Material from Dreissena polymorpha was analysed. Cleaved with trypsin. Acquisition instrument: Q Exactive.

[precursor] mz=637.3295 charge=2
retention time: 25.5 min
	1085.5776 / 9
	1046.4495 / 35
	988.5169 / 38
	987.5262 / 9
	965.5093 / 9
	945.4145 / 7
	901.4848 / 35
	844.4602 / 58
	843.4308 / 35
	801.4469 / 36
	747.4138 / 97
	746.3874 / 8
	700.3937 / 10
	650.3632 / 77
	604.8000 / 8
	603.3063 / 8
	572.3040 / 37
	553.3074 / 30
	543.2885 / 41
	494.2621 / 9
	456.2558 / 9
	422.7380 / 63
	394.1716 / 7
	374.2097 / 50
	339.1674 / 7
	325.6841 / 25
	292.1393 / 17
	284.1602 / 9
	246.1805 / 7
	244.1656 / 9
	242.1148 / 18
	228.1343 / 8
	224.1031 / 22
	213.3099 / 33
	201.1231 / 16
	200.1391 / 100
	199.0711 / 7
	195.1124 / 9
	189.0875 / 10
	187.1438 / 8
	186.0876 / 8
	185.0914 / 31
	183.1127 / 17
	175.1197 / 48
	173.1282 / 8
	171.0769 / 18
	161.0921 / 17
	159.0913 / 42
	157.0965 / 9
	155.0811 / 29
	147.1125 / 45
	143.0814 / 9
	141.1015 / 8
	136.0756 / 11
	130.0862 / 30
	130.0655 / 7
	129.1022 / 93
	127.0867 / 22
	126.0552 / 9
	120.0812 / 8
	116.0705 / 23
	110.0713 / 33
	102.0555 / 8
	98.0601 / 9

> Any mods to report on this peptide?
None to report.

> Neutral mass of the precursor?
Computed: 1272.644 Da. Method: (m/z − 1.00728) × 2.

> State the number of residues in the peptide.
Number of residues: 13.

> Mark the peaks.
175.1197 is y1 +R; 456.2558 is y4 +PPS; 553.3074 is y5 +P; 650.3632 is y6 +P; 325.6841 is y6^2; 747.4138 is y7 +P; 374.2097 is y7^2; 844.4602 is y8 +P; 422.7380 is y8^2; 901.4848 is y9 +G; 988.5169 is y10 +S; 1085.5776 is y11 +P; 543.2885 is y11^2; 189.0875 is b2 +ST; 171.0769 is b2-H2O; 161.0921 is a2; 224.1031 is int PSG-H2O; 242.1148 is int PSG; 339.1674 is int PSGP

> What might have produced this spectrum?
STPSGPPPPPPSR 0.99